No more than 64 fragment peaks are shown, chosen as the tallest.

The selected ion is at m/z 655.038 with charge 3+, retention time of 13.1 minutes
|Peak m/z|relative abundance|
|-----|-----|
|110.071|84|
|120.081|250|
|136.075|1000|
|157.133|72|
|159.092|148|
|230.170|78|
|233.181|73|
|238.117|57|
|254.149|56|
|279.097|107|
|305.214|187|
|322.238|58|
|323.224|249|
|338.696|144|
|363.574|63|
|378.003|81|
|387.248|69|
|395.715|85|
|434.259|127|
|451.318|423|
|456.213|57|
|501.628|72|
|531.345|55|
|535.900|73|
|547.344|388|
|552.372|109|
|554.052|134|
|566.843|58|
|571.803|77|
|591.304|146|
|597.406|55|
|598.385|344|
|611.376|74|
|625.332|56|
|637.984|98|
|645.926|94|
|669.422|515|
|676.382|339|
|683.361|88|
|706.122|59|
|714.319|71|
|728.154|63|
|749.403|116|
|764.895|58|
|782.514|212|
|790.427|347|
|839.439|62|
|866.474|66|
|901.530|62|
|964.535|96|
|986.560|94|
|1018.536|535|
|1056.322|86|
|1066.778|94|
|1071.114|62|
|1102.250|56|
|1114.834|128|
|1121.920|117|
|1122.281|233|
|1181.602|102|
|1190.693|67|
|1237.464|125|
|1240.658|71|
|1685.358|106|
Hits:
* (+304.21)-ELENLDYLAFK(+304.21) (confidence 0.99)
Formula: C79[13C]14H145N15[15N]4O26
Intensity explained: 52%
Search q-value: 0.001
Protein: Catenin alpha-3 (CTNNA3, Q9UI47)
Position in protein: 180-190
Taxon: Homo sapiens
Stretches of unproven order: L5-D6
Peak annotations: {"imm. Y": 136.08, "b6": 1018.54, "y3": 669.42, "y1": 451.32, "b2": 547.34, "b4": 790.43, "y2": 598.39, "b3": 676.38, "imm. F": 120.08, "y4": 782.51, "cleaved tag": 305.21, "b1": 434.26, "int. DY": 279.10, "b7": 1181.60}

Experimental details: The sample was taken from Homo sapiens. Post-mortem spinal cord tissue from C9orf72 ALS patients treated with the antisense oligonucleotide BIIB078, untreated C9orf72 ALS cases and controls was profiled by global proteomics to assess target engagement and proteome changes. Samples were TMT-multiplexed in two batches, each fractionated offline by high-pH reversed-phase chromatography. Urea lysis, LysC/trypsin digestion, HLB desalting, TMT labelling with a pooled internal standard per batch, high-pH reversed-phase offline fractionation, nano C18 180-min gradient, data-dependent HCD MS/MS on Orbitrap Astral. Conditions of this sample: run type: fraction series; material: spinal cord tissue; extract: high-pH reversed-phase peptide fraction; fraction: 86. The peptides result from digestion with trypsin. Acquired on Orbitrap Astral with HCD.